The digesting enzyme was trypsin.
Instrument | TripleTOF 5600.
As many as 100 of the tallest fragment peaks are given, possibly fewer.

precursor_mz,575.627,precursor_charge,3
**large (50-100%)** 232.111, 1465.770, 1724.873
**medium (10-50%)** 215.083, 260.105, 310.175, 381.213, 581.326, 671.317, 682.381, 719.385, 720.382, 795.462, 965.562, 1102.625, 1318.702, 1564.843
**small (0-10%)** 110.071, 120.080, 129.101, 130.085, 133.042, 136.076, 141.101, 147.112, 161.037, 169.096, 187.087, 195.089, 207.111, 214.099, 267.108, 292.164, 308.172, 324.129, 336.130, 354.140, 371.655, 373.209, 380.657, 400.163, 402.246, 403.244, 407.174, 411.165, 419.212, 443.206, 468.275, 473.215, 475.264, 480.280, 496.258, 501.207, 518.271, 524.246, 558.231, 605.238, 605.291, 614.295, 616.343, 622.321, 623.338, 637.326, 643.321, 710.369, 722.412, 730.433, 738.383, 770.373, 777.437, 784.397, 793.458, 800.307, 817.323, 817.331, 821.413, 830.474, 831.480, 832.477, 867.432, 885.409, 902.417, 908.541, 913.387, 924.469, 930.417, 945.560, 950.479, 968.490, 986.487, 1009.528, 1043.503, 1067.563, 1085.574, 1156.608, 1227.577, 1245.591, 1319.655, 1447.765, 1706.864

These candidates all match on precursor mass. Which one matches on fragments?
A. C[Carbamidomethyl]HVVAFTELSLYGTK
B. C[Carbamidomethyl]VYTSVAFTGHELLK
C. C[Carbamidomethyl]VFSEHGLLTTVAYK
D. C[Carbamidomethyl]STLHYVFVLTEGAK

The answer is C[Carbamidomethyl]VFSEHGLLTTVAYK, option C.

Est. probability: 0.99
Fragment ions: 110.071 is imm(H), 120.080 is imm(F), 129.101 is y1-H2O, 130.085 is y1-NH3, 133.042 is a1, 136.076 is imm(Y), 147.112 is y1, 195.089 is int HG, 232.111 is a2, 260.105 is b2, 267.108 is int EH, 292.164 is y2-H2O, 308.172 is int HGL, 310.175 is y2, 324.129 is int EHG, 336.130 is int SEH-H2O, 354.140 is int SEH, 371.655 is b6-H2O++, 373.209 is int TTVA, 380.657 is b6++, 381.213 is y3, 400.163 is b7-H2O++, 407.174 is b3, 411.165 is int SEHG, 480.280 is y4, 501.207 is int FSEH, 581.326 is y5, 605.238 is b5-H2O, 614.295 is b11-H2O++, 616.343 is y11++, 682.381 is y6, 777.437 is y7-H2O, 795.462 is y7, 817.331 is b7, 902.417 is a8, 908.541 is y8, 930.417 is b8, 965.562 is y9, 1043.503 is b9, 1102.625 is y10, 1227.577 is b11-H2O, 1245.591 is b11, 1318.702 is y12, 1447.765 is y13-H2O, 1465.770 is y13, 1564.843 is y14, 1724.873 is p